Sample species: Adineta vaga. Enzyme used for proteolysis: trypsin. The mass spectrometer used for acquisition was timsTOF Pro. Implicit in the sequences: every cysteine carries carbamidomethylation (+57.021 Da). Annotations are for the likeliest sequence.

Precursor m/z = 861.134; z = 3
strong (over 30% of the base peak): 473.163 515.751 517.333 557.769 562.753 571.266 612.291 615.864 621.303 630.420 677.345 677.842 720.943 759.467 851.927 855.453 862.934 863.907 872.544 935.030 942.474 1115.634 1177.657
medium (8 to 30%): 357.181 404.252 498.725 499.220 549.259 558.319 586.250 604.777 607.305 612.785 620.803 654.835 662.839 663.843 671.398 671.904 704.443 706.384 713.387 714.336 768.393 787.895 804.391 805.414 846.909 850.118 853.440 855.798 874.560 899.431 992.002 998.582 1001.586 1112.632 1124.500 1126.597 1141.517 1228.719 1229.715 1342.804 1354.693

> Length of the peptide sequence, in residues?
Peptide length = 22 residues.

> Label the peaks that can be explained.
[(571.266, "b(10) 2+"), (1115.634, "y(9)"), (855.453, "prec-NH3 3+"), (872.544, "y(7)"), (759.467, "y(6)"), (473.163, "b(4)"), (677.842, "b(12) 2+ isotope"), (630.420, "y(5)"), (677.345, "b(12) 2+"), (612.291, "b(11)-NH3 2+"), (621.303, "b(11) 2+ isotope"), (517.333, "y(4)"), (562.753, "b(10)-NH3 2+"), (720.943, "y(12) 2+"), (404.252, "y(3)"), (1001.586, "y(8)"), (620.803, "b(11) 2+"), (586.250, "b(5)"), (558.319, "y(9) 2+"), (671.904, "y(11) 2+ isotope"), (1228.719, "y(10)"), (498.725, "b(9)-NH3 2+"), (1124.500, "b(10)-NH3"), (998.582, "y(17) 2+"), (1141.517, "b(10)"), (714.336, "b(6)"), (1112.632, "y(19) 2+"), (899.431, "b(8)"), (846.909, "b(15)-NH3 2+"), (671.398, "y(11) 2+")]

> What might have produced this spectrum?
1) NNEDLKGQNQVLINELELLKEK (prob. 99%)